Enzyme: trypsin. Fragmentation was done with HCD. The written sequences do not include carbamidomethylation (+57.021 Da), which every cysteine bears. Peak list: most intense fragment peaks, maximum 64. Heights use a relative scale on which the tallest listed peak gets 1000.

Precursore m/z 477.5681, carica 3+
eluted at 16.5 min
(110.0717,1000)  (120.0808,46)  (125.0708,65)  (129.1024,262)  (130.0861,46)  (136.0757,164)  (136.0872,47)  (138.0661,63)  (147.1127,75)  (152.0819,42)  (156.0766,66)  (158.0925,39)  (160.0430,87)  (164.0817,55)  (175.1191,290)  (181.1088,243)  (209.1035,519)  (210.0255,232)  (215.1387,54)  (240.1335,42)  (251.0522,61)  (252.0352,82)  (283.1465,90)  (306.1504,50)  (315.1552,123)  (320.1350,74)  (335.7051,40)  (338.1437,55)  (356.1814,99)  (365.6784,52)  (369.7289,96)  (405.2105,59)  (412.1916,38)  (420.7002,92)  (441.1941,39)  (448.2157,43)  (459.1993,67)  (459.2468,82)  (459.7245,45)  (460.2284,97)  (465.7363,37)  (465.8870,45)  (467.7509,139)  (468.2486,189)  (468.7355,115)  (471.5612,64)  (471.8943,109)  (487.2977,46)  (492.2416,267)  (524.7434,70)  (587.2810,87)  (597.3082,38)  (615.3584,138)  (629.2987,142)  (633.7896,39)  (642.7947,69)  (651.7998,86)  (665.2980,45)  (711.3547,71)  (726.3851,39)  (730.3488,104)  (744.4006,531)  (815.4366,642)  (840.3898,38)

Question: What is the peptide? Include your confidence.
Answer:
1. KENESLTHSTER [0.99]

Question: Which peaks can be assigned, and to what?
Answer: [(175.1191, "y1"), (405.2105, "y3"), (492.2416, "y4"), (629.2987, "y5"), (315.1552, "y5^2"), (730.3488, "y6"), (365.6784, "y6^2"), (465.7363, "y8^2"), (587.2810, "y10^2"), (651.7998, "y11^2"), (158.0925, "y1-17"), (306.1504, "y5-18^2"), (642.7947, "y11-18^2"), (240.1335, "b2-18"), (471.5612, "p-18^3"), (471.8943, "p-17^3"), (110.0717, "immonium H")]

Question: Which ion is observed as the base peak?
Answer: The peak at m/z 110.0717 is immonium H: the immonium ion of histidine.

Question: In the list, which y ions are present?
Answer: y1, y3, y4, y5, y6, y8, y10 and y11.

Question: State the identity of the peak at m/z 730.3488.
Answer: Ion y6 is the peak at m/z 730.3488: the last 6 residues (THSTER), charge 1+.